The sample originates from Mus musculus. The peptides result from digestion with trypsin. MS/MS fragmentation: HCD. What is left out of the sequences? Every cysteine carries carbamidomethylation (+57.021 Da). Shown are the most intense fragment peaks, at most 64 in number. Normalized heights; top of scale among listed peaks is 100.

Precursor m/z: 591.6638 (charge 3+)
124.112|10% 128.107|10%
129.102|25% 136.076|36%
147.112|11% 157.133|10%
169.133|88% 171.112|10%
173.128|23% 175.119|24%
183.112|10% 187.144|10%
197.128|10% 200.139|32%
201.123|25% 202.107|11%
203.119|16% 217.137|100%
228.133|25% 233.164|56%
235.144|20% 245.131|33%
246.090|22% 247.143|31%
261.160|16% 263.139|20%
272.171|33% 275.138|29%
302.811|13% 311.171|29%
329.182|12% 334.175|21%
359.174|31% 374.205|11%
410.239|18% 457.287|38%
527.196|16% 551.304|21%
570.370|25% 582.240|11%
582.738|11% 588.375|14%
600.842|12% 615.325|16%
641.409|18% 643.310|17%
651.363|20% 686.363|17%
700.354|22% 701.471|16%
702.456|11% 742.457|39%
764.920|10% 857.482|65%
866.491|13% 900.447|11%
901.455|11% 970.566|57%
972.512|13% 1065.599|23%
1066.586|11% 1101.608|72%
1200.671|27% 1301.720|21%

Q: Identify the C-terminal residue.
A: Residue: arginine (R).

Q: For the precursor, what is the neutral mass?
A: Subtract 1.00728 from the m/z and multiply the result by 3: 1771.970 Da.

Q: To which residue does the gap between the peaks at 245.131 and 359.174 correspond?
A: With a residue mass of 114.043, asparagine (N) matches the gap of 114.043.

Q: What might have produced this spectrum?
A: IMNLTVMLDTALGKPR 99%

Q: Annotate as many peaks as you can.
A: y1 175.119, y2 272.171, y4 457.287, y5 570.370, y6 641.409, y7 742.457, y8 857.482, y9 970.566, y10 1101.608, y10++ 551.304, y11 1200.671, y11++ 600.842, y12 1301.720, y12++ 651.363, y14++ 764.920, b2 245.131, b3 359.174, a2 217.137, int LG 171.112, int TV-CO 173.128, int TV-H2O 183.112, int NL-CO 200.139, int TV 201.123, int NL 228.133, int MN 246.090, int NLT-H2O 311.171, int NLT 329.182

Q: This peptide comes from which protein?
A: NudC domain-containing protein 1 (Nudcd1, Q6PIP5), residues 83 to 98.

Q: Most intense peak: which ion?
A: The peak at m/z 217.137 belongs to a2, i.e. the first 2 residues (IM), charge 1+, minus CO.

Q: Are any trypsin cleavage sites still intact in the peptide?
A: No, none.

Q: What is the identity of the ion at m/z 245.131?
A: The signal at m/z 245.131 is annotated b2: the first 2 residues (IM), charge 1+.